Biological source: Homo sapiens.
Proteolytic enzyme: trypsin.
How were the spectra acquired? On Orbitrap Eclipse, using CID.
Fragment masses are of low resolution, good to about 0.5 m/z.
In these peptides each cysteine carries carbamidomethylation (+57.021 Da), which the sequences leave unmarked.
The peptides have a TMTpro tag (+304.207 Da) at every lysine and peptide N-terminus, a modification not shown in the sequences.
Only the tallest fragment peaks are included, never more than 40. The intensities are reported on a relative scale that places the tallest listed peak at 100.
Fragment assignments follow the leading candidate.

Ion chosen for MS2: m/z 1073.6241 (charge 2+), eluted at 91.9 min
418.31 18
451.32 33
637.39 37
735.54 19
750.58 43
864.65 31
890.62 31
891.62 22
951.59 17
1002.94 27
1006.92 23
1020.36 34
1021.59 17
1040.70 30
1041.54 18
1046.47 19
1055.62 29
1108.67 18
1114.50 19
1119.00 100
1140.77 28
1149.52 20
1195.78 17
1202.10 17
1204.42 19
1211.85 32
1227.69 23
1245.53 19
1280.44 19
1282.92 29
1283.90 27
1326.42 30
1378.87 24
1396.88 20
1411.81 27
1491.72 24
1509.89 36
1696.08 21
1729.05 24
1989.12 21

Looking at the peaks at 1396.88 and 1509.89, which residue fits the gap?
Peak-to-peak difference 113.01; matches leucine or isoleucine (L/I), residue mass 113.08.

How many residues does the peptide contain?
Residue count: 14.

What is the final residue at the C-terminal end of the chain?
K (lysine).

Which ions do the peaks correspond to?
451.32  y(1) +K
637.39  y(2) +W
750.58  y(3) +L
1108.67  y(7)
1195.78  y(8) +S
1282.92  y(9) +S
1411.81  y(10) +E
1729.05  y(13) +FGI
418.31  b(1) +L
735.54  b(4) +FGI
864.65  b(5) +E
951.59  b(6) +S
1396.88  b(11)
1509.89  b(12) +L
1696.08  b(13) +W
1378.87  b(11)-H2O

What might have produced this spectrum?
LFGIESSSGTILWK, probability 0.99

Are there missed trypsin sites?
Zero missed sites.

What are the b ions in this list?
b1, b4, b5, b6, b11, b12 and b13.

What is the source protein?
ER membrane protein complex subunit 1 (EMC1, Q8N766), residues 545 to 558.